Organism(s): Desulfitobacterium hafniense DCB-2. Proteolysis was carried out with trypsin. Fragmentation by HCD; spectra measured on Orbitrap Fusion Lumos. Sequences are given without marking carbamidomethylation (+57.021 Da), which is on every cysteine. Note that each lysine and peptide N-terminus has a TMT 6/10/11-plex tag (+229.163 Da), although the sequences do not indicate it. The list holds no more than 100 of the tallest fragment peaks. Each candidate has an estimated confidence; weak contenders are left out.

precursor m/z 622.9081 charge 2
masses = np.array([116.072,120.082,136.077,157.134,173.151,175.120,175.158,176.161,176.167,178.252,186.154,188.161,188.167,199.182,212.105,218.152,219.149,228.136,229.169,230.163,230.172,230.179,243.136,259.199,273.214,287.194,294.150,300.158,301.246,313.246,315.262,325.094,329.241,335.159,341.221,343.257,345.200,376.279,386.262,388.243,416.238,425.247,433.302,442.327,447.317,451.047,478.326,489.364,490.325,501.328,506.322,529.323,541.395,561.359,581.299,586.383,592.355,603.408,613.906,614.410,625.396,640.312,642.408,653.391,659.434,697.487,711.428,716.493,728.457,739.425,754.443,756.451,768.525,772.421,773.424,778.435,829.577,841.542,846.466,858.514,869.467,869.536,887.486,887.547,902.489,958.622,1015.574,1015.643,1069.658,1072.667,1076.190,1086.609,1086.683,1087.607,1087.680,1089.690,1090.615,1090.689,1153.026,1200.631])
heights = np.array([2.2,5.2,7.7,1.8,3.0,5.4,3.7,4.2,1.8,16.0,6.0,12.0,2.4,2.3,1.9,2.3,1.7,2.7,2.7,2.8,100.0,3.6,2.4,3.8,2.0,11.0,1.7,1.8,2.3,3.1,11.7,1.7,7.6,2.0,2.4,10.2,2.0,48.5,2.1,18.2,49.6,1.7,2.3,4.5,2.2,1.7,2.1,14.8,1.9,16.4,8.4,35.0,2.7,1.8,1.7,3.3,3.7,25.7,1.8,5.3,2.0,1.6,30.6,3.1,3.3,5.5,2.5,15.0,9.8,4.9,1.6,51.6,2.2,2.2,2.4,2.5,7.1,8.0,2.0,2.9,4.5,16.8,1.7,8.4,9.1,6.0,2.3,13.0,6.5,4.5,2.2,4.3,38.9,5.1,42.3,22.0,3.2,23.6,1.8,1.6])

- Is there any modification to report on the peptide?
  No reportable modification.

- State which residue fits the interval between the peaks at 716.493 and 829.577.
  A difference of 113.084 is observed; it matches leucine or isoleucine (L/I), residue mass 113.084.

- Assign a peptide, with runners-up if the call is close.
  GELLNIK [99%]

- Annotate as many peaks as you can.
  int(LN) 228.136
intact tag 230.172
int(EL) 243.136
a(1) 259.199
b(1) 287.194
int(LLN) 341.221
y(1) 376.279
a(2) 388.243
b(2) 416.238
y(2) 489.364
a(3) 501.328
b(3) 529.323
y(3)-NH3 586.383
y(3) 603.408
parent-H2O^2 613.906
a(4) 614.410
b(4) 642.408
y(4) 716.493
a(5) 728.457
b(5)-NH3 739.425
b(5) 756.451
y(5) 829.577
a(6) 841.542
b(6) 869.536
y(6) 958.622

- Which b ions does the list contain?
  b1, b2, b3, b4, b5 and b6.

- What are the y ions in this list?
  y1, y2, y3, y4, y5 and y6.

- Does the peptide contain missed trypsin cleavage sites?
  No site was missed.